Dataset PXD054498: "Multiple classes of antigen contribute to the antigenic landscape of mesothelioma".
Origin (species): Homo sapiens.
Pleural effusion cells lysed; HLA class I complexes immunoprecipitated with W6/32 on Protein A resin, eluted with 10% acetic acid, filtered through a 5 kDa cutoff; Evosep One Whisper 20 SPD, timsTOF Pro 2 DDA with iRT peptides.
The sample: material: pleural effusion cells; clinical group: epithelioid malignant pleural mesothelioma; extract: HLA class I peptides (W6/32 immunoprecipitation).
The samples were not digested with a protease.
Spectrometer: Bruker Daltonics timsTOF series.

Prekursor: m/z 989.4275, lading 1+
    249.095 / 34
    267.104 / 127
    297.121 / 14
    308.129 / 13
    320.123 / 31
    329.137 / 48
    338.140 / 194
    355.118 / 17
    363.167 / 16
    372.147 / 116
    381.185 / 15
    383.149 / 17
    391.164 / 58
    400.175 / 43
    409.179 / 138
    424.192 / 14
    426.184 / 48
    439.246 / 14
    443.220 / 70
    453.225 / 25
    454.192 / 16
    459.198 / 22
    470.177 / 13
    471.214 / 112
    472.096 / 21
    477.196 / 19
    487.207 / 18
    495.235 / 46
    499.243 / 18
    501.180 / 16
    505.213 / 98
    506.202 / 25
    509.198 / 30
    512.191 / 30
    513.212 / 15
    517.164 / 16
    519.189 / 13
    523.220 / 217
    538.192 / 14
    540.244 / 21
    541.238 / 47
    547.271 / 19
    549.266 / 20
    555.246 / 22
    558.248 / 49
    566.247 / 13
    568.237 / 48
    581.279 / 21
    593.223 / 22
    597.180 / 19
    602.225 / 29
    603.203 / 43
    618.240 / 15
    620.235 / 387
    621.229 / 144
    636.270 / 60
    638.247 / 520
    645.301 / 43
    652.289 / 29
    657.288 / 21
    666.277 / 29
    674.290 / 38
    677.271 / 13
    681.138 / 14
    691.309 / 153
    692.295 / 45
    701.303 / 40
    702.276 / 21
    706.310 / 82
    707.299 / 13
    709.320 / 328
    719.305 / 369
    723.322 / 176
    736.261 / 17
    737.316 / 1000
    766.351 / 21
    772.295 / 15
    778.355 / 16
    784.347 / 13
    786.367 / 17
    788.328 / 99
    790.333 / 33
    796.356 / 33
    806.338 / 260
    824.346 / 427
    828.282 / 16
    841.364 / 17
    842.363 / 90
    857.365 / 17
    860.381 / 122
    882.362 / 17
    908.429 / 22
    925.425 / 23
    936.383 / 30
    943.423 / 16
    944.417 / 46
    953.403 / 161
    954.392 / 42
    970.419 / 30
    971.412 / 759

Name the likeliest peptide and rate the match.
EHAANDVSF
Match probability: 0.99

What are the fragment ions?
- 652.289: y6
- 723.322: y7
- 860.381: y8
- 267.104: b2
- 338.140: b3
- 409.179: b4
- 523.220: b5
- 638.247: b6
- 737.316: b7
- 824.346: b8
- 842.363: y8-18
- 391.164: b4-18
- 505.213: b5-18
- 506.202: b5-17
- 620.235: b6-18
- 621.229: b6-17
- 719.305: b7-18
- 806.338: b8-18
- 381.185: a4
- 709.320: a7
- 796.356: a8
- 971.412: prec-18
- 329.137: NDV internal
- 372.147: AAND internal
- 400.175: ANDV internal

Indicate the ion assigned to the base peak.
m/z: 737.316 | Ion: b7 | Description: the first 7 residues (EHAANDV), charge 1+

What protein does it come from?
Signal transducer and activator of transcription 1-alpha/beta (STAT1, P42224), residues 44 to 52.

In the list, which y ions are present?
y6, y7 and y8.